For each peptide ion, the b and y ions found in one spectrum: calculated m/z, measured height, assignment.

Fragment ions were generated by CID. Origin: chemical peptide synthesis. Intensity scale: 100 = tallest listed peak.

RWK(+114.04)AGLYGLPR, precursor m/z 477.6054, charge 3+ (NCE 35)
175.119 , 2 y1
272.172 , 10 y2
293.166 , 3 b3++
303.174 , 27 y5++
328.685 , 5 b4++
343.188 , 8 b2
357.196 , 4 b5++
359.716 , 3 y6++
385.256 , 13 y3
388.227 , 3 y7++
413.738 , 56 b6++
423.745 , 7 y8++
442.277 , 100 y4
495.269 , 50 b7++
523.780 , 7 b8++
580.322 , 10 b9++
585.326 , 15 b3
605.341 , 67 y5
637.854 , 3 y10++
656.363 , 10 b4
713.384 , 7 b5
718.425 , 4 y6
775.446 , 5 y7
826.468 , 13 b6
846.483 , 1 y8

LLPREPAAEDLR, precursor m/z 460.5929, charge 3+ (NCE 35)
227.175 , 10 b2
288.203 , 3 y2
546.788 , 2 b10++
577.302 , 100 y10++

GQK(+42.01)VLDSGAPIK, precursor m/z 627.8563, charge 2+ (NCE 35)
186.087 , 4 b2
260.197 , 3 y2
342.190 , 1 b6++
344.187 , 1 y7++
356.193 , 57 b3
357.250 , 94 y3
385.706 , 2 b7++
414.217 , 2 b8++
428.287 , 11 y4
450.263 , 2 y9++
455.261 , 36 b4
485.308 , 23 y5
498.261 , 5 b10++
535.316 , 70 y10++
554.803 , 12 b11++
568.345 , 24 b5
572.340 , 32 y6
599.346 , 22 y11++
683.372 , 14 b6
687.367 , 41 y7
770.404 , 14 b7
800.451 , 83 y8
827.426 , 9 b8
898.463 , 83 b9
899.520 , 100 y9
995.516 , 4 b10
1069.625 , 40 y10
1108.600 , 48 b11

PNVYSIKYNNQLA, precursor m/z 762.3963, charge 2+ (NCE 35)
311.171 , 19 b3
331.198 , 2 y3
425.725 , 1 y7++
445.241 , 4 y4
474.235 , 23 b4
482.267 , 1 y8++
540.280 , 5 b9++
559.283 , 7 y5
561.267 , 8 b5
597.301 , 8 b10++
607.314 , 3 y10++
656.848 , 67 y11++
661.330 , 51 b11++
674.351 , 41 b6
713.870 , 15 y12++
717.872 , 100 b12++
722.347 , 19 y6
802.446 , 11 b7
850.442 , 37 y7
963.526 , 15 y8
965.509 , 13 b8
1050.558 , 29 y9
1079.552 , 14 b9
1193.595 , 8 b10
1213.621 , 25 y10
1312.690 , 10 y11
1321.654 , 6 b11

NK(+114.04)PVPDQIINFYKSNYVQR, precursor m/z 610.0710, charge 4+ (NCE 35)
227.624 , 2 b3++
303.178 , 3 y2
325.685 , 1 b5++
340.180 , 4 y5++
357.188 , 26 b2
383.198 , 2 b6++
402.246 , 11 y3
440.223 , 2 y10+++
447.227 , 20 b7++
454.241 , 2 b3
477.917 , 21 y11+++
503.769 , 64 b8++
515.612 , 7 y12+++
529.275 , 17 y8++
553.309 , 32 b4
557.967 , 5 b13+++
560.311 , 42 b9++
565.309 , 7 y4
586.977 , 4 b14+++
596.641 , 5 y14+++
602.809 , 16 y9++
617.333 , 2 b10++
628.992 , 53 y15+++
650.362 , 3 b5
659.831 , 53 y10++
679.352 , 16 y5
690.867 , 11 b11++
694.365 , 93 y17+++
716.373 , 100 y11++
765.389 , 4 b6
766.384 , 4 y6
772.915 , 30 y12++
775.078 , 5 y18+++
836.446 , 4 b13++
879.962 , 2 b14++
893.448 , 10 b7
894.479 , 5 y7
936.984 , 1 b15++
942.984 , 12 y15++
1006.532 , 7 b8
1018.515 , 2 b16++

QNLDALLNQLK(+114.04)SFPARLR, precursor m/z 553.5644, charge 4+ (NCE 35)
243.109 , 6 b2
306.701 , 4 y5++
356.193 , 5 b3
363.549 , 11 y8+++
380.235 , 5 y6++
401.244 , 18 y9+++
423.751 , 39 y7++
444.304 , 8 y3
471.220 , 9 b4
481.944 , 67 y11+++
542.257 , 2 b5
544.820 , 39 y8++
557.334 , 48 y13+++
581.013 , 69 y14+++
601.362 , 78 y9++
612.394 , 1 y5
619.355 , 100 y15+++
655.341 , 13 b6
657.050 , 60 y16+++
665.391 , 21 y10++
683.378 , 3 b11++
695.064 , 8 y17+++
722.413 , 83 y11++
726.894 , 3 b12++
768.425 , 4 b7
778.955 , 20 y12++
835.497 , 2 y13++
871.015 , 2 y14++
928.529 , 2 y15++
1010.527 , 1 b9

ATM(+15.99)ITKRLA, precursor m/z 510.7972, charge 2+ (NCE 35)
173.092 , 5 b2
203.139 , 3 y2
320.127 , 19 b3
351.237 , 5 y6++
359.240 , 26 y3
409.731 , 14 b7++
424.755 , 100 y7++
433.212 , 9 b4
466.273 , 41 b8++
475.279 , 66 y8++
487.335 , 33 y4
534.259 , 7 b5
588.383 , 71 y5
662.354 , 2 b6
701.467 , 52 y6
818.455 , 3 b7
848.502 , 9 y7

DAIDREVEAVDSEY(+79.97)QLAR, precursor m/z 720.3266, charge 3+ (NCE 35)
244.153 , 24 y4++
246.156 , 18 y2
286.145 , 6 b5++
300.155 , 7 b3
350.667 , 5 b6++
359.240 , 12 y3
365.668 , 6 y5++
400.201 , 7 b7++
415.182 , 4 b4
430.189 , 17 y6++
464.722 , 6 b8++
473.705 , 29 y7++
487.299 , 14 y4
500.241 , 65 b9++
531.219 , 35 y8++
549.775 , 36 b10++
571.283 , 12 b5
580.753 , 17 y9++
607.288 , 58 b11++
616.271 , 25 y10++
650.804 , 33 b12++
680.793 , 39 y11++
700.326 , 35 b6
730.328 , 46 y5
794.848 , 8 y13++
799.394 , 19 b7
836.841 , 18 b14++
859.371 , 25 y6
872.899 , 8 y14++
900.870 , 25 b15++
928.437 , 24 b8
930.412 , 49 y15++
946.403 , 19 y7
957.412 , 100 b16++
986.954 , 8 y16++
992.930 , 78 b17++
999.474 , 40 b9
1022.473 , 8 y17++
1061.430 , 48 y8
1098.543 , 49 b10
1160.498 , 7 y9
1213.570 , 25 b11
1231.535 , 4 y10
1300.602 , 4 b12

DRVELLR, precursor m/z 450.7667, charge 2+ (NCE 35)
175.119 , 6 y1
272.135 , 2 b2
363.711 , 1 b6++
393.253 , 100 y6++
401.287 , 7 y3
500.246 , 5 b4
530.330 , 5 y4
613.330 , 5 b5
629.398 , 9 y5
726.414 , 12 b6